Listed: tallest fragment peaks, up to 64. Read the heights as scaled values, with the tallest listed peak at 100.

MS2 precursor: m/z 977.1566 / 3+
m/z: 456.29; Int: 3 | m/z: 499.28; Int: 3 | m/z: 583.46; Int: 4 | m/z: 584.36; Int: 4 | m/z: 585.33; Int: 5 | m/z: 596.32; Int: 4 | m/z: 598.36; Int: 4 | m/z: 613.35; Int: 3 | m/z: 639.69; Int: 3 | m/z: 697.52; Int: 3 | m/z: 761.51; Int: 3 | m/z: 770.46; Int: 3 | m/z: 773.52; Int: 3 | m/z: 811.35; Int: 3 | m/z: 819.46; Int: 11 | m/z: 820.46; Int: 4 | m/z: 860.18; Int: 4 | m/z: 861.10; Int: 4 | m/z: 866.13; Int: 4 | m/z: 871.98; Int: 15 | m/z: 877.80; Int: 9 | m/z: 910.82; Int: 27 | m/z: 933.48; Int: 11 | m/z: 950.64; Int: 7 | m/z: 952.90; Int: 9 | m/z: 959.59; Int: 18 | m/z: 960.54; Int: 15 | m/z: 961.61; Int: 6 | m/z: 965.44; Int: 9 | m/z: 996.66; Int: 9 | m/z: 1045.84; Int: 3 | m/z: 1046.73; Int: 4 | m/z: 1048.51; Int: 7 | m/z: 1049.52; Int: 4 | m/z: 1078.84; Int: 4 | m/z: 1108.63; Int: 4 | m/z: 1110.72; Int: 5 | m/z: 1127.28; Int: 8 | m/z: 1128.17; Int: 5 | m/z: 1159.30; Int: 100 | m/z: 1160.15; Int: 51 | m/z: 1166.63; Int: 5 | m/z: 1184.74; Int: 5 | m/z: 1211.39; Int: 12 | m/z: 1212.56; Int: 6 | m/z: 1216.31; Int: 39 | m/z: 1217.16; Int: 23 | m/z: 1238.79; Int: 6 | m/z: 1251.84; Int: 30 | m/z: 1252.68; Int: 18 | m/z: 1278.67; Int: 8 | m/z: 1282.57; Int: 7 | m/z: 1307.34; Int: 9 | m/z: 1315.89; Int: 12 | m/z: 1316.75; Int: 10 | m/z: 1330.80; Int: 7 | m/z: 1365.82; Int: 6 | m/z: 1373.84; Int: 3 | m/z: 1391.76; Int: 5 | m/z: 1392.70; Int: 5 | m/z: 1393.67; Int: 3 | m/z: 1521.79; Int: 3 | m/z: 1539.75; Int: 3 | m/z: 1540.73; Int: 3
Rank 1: SLVQANPEVAM[Oxidation]DSIIHMTQHISPTQR[Label:13C(6)15N(4)]
ID confidence: 0.50
Close rivals: SLVQANPEVAMDSIIHM[Oxidation]TQHISPTQR[Label:13C(6)15N(4)], 0.40
The fragments leave the site open.
From protein: Acetyl-CoA carboxylase 1 (ACACA, Q13085)
Position in protein: 2306-2331
Explained peaks (top candidate): 499.28 -> b5, 596.32 -> b6-NH3, 598.36 -> y5, 613.35 -> b6, 877.80 -> y23(3+), 910.82 -> y24(3+), 959.59 -> y8-NH3, 996.66 -> y17(2+), 1159.30 -> y20(2+), 1166.63 -> b21(2+), 1216.31 -> y21(2+), 1251.84 -> y22(2+), 1315.89 -> y23(2+)

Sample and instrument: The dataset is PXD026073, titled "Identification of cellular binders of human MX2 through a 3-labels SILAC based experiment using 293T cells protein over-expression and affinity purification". Sample from Homo sapiens. Sample conditions: strain: 293T; material: cell lysate; extract: streptavidin affinity purification. Proteolysis: trypsin. Acquired on LTQ Orbitrap Velos. The fragment scans are low resolution (about ±0.5 m/z).